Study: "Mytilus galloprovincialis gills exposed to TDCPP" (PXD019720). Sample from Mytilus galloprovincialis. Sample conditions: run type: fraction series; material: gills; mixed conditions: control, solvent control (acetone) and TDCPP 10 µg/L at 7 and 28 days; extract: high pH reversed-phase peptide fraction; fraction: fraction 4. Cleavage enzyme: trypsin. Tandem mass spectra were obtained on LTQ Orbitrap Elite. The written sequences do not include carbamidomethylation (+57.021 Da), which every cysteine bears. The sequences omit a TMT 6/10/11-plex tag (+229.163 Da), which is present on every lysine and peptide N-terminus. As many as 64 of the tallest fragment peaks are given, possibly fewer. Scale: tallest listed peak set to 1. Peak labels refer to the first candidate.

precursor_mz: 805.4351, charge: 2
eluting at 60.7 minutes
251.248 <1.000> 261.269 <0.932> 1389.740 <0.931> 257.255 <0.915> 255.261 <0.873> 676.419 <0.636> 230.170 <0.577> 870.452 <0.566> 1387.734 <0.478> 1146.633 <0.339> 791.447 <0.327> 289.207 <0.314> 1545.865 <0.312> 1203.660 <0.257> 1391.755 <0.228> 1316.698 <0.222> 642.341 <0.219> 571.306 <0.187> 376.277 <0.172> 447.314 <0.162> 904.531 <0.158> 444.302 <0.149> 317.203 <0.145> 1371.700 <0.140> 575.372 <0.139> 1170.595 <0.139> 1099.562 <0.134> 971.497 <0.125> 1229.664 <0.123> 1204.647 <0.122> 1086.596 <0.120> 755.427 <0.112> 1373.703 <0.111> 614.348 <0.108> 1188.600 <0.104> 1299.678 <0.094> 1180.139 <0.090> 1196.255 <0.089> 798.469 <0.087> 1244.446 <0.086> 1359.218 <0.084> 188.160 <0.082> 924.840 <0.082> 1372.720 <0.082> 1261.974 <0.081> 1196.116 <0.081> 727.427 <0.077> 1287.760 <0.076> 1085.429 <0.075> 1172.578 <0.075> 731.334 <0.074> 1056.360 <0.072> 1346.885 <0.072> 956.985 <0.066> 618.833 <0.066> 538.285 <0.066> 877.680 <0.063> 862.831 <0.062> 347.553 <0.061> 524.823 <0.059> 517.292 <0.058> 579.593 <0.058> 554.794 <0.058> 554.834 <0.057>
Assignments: 376.277 y1+ +K | 447.314 y2+ +A | 575.372 y3+ +Q | 676.419 y4+ +T | 791.447 y5+ +D | 904.531 y6+ +I | 1146.633 y9+ +GNA | 317.203 b1+ +S | 1229.664 y10-CH4SO+ | 571.306 b4-CH4SO+ | 642.341 b5-CH4SO+ | 755.427 b6-CH4SO+ | 870.452 b7-CH4SO+ | 971.497 b8-CH4SO+ | 1099.562 b9-CH4SO+ | 1170.595 b10-CH4SO+ | 289.207 a1+ | 230.170 whole tag
Ranking:
  SM(ox)GNAIDTQAK	0.99
Chemical formula: C61[13C]8H118N16[15N]2O23S
Theoretical neutral mass: 1608.8547 Da
Share of listed intensity explained: 33%
Bond coverage: 8 of 10
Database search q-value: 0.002
Source protein: Malate dehydrogenase (MGAL_10B049307, Q3S892)
Location: 111-121
Observed mass: 1608.856 Da
Residues the ladder does not order: G3-A5